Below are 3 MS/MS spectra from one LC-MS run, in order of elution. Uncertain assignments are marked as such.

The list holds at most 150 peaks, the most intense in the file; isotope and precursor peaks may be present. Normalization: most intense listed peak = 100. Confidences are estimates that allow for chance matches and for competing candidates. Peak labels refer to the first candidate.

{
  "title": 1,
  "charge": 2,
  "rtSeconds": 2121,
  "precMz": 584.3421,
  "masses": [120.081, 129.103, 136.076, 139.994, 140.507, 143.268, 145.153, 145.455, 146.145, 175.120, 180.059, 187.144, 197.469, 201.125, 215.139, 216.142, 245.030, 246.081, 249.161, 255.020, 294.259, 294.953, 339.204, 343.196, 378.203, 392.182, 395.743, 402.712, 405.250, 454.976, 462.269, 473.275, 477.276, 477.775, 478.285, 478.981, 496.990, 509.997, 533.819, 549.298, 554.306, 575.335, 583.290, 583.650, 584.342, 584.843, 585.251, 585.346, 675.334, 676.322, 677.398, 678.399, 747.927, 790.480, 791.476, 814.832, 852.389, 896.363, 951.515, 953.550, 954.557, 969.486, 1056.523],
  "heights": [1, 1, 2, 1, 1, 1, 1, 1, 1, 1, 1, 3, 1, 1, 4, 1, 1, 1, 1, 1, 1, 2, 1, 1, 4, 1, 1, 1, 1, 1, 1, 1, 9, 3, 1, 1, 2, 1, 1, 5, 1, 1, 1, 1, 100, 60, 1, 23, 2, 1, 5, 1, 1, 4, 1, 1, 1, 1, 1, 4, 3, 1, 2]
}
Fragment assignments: 136.076 -> imm(Y); 175.120 -> y1; 187.144 -> a2; 201.125 -> internal-SL; 215.139 -> b2; 216.142 -> b2 M+1; 339.204 -> y6(2+); 378.203 -> b3; 395.743 -> y7(2+); 405.250 -> internal-YLK; 462.269 -> y4; 473.275 -> b4-18; 477.276 -> y8(2+); 477.775 -> y8(2+) M+1; 533.819 -> y9(2+); 549.298 -> y5; 575.335 -> p-18(2+); 584.342 -> p(2+); 584.843 -> p(2+) M+1; 585.346 -> p(2+) M+2; 677.398 -> y6; 678.399 -> y6 M+1; 790.480 -> y7; 953.550 -> y8; 954.557 -> y8 M+1
Candidates, best first:
- TLYLKSSLSR, secure
From protein: Volume-regulated anion channel subunit LRRC8B (LRRC8B, Q6P9F7)

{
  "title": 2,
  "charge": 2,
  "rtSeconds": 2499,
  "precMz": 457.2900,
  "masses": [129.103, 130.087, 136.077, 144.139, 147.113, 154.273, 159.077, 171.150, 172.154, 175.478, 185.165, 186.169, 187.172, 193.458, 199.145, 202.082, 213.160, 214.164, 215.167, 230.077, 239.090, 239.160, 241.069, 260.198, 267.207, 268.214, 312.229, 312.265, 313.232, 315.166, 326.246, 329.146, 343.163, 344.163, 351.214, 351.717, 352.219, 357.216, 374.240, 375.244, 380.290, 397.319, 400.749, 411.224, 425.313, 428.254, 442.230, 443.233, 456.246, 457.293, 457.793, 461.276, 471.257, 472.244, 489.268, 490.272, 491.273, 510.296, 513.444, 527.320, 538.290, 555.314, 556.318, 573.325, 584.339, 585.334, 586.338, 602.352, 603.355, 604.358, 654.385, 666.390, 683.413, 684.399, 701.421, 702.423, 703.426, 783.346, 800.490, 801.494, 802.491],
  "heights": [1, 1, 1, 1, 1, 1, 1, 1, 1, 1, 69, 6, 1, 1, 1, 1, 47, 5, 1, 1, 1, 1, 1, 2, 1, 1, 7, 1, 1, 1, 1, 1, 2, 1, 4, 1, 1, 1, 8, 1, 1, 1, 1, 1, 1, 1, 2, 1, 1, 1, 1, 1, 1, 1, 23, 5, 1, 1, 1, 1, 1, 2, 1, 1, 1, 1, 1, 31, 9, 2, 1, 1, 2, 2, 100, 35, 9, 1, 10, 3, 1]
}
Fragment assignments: 129.103 -> y1-18; 130.087 -> y1-17; 147.113 -> y1; 171.150 -> internal-VV-28; 172.154 -> internal-VV-28 M+1; 185.165 -> a2; 186.169 -> a2 M+1; 187.172 -> a2 M+2; 199.145 -> internal-VV; 202.082 -> internal-N[Deamidated]N-28; 213.160 -> b2; 214.164 -> b2 M+1; 215.167 -> b2 M+2; 230.077 -> internal-N[Deamidated]N; 260.198 -> y2; 312.229 -> b3; 313.232 -> b3 M+1; 343.163 -> internal-LN[Deamidated]N; 344.163 -> internal-LN[Deamidated]N M+1; 351.214 -> y6(2+); 351.717 -> y6(2+) M+1; 352.219 -> y6(2+) M+2; 357.216 -> y3-17; 374.240 -> y3; 375.244 -> y3 M+1; 397.319 -> a4; 400.749 -> y7(2+); 425.313 -> b4; 442.230 -> internal-VLN[Deamidated]N; 443.233 -> internal-VLN[Deamidated]N M+1; 456.246 -> internal-LN[Deamidated]NL; 457.293 -> p(2+); 457.793 -> p(2+) M+1; 471.257 -> y4-18; 472.244 -> y4-17; 489.268 -> y4; 490.272 -> y4 M+1; 491.273 -> y4 M+2; 602.352 -> y5; 603.355 -> y5 M+1; 604.358 -> y5 M+2; 654.385 -> b6; 684.399 -> y6-17; 701.421 -> y6; 702.423 -> y6 M+1; 703.426 -> y6 M+2; 800.490 -> y7; 801.494 -> y7 M+1; 802.491 -> y7 M+2
Candidates, best first:
- LVVLN[Deamidated]NLK, probable
From protein: Volume-regulated anion channel subunit LRRC8B (LRRC8B, Q6P9F7)

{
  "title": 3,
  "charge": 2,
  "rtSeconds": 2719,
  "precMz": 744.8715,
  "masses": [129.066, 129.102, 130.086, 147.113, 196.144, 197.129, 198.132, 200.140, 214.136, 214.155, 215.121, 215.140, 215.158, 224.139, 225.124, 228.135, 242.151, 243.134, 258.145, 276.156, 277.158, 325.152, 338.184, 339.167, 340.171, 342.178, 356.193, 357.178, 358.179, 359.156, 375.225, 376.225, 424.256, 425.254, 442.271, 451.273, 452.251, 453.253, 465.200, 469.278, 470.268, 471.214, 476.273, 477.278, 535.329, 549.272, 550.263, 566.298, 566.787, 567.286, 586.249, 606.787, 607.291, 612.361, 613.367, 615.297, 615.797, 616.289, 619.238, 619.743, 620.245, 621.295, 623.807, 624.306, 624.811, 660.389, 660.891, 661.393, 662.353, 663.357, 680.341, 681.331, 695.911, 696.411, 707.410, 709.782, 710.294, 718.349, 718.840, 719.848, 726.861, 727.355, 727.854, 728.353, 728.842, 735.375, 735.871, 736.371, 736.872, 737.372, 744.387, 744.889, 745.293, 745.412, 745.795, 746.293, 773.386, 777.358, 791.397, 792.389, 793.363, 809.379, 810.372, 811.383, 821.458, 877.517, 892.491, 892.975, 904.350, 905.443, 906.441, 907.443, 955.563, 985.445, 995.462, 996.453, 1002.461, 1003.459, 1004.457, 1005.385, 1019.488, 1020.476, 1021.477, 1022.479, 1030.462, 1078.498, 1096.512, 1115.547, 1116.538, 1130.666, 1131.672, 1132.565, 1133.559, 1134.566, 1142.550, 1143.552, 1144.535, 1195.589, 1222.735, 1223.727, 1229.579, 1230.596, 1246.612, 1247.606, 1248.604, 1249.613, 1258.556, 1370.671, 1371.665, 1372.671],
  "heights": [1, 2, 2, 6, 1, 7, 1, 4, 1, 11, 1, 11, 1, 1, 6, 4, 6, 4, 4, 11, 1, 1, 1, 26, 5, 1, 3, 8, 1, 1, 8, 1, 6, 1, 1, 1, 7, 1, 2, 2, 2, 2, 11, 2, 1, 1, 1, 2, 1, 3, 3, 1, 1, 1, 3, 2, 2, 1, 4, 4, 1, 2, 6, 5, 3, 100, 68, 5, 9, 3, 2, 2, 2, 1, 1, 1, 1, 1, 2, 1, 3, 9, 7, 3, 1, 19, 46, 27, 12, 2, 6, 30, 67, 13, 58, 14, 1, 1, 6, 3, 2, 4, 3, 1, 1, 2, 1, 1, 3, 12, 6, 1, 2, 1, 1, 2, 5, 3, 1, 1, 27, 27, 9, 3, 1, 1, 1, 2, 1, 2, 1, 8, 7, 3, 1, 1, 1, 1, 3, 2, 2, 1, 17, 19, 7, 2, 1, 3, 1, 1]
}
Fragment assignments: 129.102 -> y1-18; 130.086 -> y1-17; 147.113 -> y1; 200.140 -> internal-IN-28; 215.140 -> a2; 225.124 -> b2-18; 228.135 -> internal-IN; 243.134 -> b2; 258.145 -> y2-18; 276.156 -> y2; 277.158 -> y2 M+1; 339.167 -> b3-18; 340.171 -> b3-18 M+1; 342.178 -> internal-NLN; 357.178 -> b3; 358.179 -> b3 M+1; 375.225 -> y3; 376.225 -> y3 M+1; 442.271 -> a4; 452.251 -> b4-18; 453.253 -> b4-18 M+1; 470.268 -> b4; 476.273 -> y4; 477.278 -> y4 M+1; 566.298 -> b5-18; 566.787 -> y9(2+); 615.297 -> y10-17(2+); 615.797 -> y10-17(2+) M+1; 623.807 -> y10(2+); 624.306 -> y10(2+) M+1; 624.811 -> y10(2+) M+2; 662.353 -> y5; 663.357 -> y5 M+1; 735.871 -> p-18(2+); 736.371 -> p-18(2+) M+1; 736.872 -> p-18(2+) M+2; 737.372 -> p-18(2+) M+3; 773.386 -> y6-18; 791.397 -> y6; 809.379 -> b7-18; 810.372 -> b7-17; 811.383 -> b7-17 M+1; 905.443 -> y7; 906.441 -> y7 M+1; 907.443 -> y7 M+2; 995.462 -> b8-18; 996.453 -> b8-17; 1002.461 -> y8-17; 1003.459 -> y8-17 M+1; 1004.457 -> y8-17 M+2; 1019.488 -> y8; 1096.512 -> b9-18; 1115.547 -> y9-17; 1132.565 -> y9; 1133.559 -> y9 M+1; 1134.566 -> y9 M+2; 1195.589 -> b10-18; 1229.579 -> y10-17; 1246.612 -> y10; 1247.606 -> y10 M+1; 1248.604 -> y10 M+2; 1249.613 -> y10 M+3
Candidates, best first:
- Q[Deamidated]INLNNEWTVEK, uncertain
- QIN[Deamidated]LNNEWTVEK, outside chance
From protein: Volume-regulated anion channel subunit LRRC8B (LRRC8B, Q6P9F7)

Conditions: In terms of species, the sample is from Homo sapiens. Digest: trypsin. Fragmentation: HCD.